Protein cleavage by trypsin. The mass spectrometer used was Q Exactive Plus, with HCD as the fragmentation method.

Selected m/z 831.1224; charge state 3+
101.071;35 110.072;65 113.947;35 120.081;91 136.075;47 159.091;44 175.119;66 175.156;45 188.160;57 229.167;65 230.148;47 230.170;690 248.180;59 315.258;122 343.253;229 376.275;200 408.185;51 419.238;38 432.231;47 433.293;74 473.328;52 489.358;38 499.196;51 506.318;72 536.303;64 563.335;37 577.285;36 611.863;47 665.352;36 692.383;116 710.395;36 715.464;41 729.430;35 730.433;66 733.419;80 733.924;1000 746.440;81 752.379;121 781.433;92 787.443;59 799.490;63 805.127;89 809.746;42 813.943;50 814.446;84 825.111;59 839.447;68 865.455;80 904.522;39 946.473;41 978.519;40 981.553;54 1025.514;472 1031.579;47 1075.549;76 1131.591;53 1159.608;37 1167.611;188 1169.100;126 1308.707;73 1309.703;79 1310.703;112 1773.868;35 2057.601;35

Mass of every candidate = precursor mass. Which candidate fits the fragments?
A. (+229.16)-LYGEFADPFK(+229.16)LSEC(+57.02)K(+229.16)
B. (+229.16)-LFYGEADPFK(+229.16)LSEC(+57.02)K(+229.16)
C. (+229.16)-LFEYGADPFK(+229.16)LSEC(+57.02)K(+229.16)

(+229.16)-LYGEFADPFK(+229.16)LSEC(+57.02)K(+229.16), choice A. Matched b and y ions: 15 for A, 13 for B and 12 for C.

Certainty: firm
Peak annotations:
mz,ion
120.081,Imm-F
136.075,Imm-Y
230.170,intact tag
315.258,a1
343.253,b1
376.275,y1
506.318,b2
536.303,y2
563.335,b3
611.863,y6++
665.352,y3
692.383,b4
715.464,int. PFK(+229.16)L
733.924,y8++
752.379,y4
813.943,b10++
814.446,b10++ M+1
825.111,parent-H2O+++
839.447,b5
865.455,y5
978.519,b13++
1025.514,b7